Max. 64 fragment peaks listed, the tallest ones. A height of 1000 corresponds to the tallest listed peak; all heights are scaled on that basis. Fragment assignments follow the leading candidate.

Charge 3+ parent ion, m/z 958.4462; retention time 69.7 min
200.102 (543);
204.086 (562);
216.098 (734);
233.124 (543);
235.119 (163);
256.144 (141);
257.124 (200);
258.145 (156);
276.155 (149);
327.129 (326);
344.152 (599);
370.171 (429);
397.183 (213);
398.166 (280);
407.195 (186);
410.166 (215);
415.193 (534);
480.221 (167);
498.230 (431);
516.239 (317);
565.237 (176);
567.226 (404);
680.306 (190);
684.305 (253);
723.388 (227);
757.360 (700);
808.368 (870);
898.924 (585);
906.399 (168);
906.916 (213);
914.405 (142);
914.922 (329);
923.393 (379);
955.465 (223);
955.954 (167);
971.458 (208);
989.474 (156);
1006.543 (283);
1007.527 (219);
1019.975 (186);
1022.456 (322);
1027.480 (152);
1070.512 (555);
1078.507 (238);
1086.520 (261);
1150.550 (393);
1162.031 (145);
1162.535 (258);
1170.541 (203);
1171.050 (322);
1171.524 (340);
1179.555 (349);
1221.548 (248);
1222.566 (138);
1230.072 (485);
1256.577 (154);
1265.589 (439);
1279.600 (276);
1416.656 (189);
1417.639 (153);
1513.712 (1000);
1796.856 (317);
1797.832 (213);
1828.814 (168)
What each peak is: [(276.155, "y2+ +EK"), (407.195, "y3+ +M"), (567.226, "y4+ +C(cam)"), (680.306, "y5+ +L"), (808.368, "y7+ +GA"), (923.393, "y8+ +D"), (1022.456, "y9+ +V"), (1150.550, "y10+ +K"), (1279.600, "y11+ +E"), (1416.656, "y12+ +H"), (1513.712, "y13+ +P"), (757.360, "y13++"), (1828.814, "y15+ +PW(diox)"), (914.922, "y15++"), (971.458, "y16++ +L"), (1086.520, "y18++ +TE"), (1179.555, "y19++ +W"), (1230.072, "y20++ +T"), (1265.589, "y21++ +A"), (216.098, "b3+ +SGA"), (344.152, "b4+ +Q"), (415.193, "b5+ +A"), (516.239, "b6+ +T"), (258.145, "y2-H2O+"), (906.399, "y15-NH3++"), (1170.541, "y19-H2O++"), (1221.548, "y20-NH3++"), (1256.577, "y21-H2O++"), (327.129, "b4-NH3+"), (397.183, "b5-H2O+"), (398.166, "b5-NH3+"), (498.230, "b6-H2O+"), (684.305, "b7-H2O+"), (914.405, "b9-H2O+"), (1027.480, "b10-H2O+"), (200.102, "int AQ"), (235.119, "int PH"), (257.124, "int GAQ"), (1171.050, "y19-H2O++ isotope")]
Likeliest peptide: SGAQATWTELPW(diox)PHEKVDGALC(cam)MEK 50%; alternatively SGAQATW(diox)TELPWPHEKVDGALC(cam)MEK 35%
The peaks do not settle the modification site.
Protein: Hemopexin (HPX, P02790); Residues: 387-411; Neutral mass: 2872.317 Da

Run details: Source species: Homo sapiens. Recorded for this sample: material: depleted plasma; treatment: adalimumab; clinical group: axial spondyloarthritis, responder. Proteins were digested with trypsin. Spectrometer: Q Exactive HF.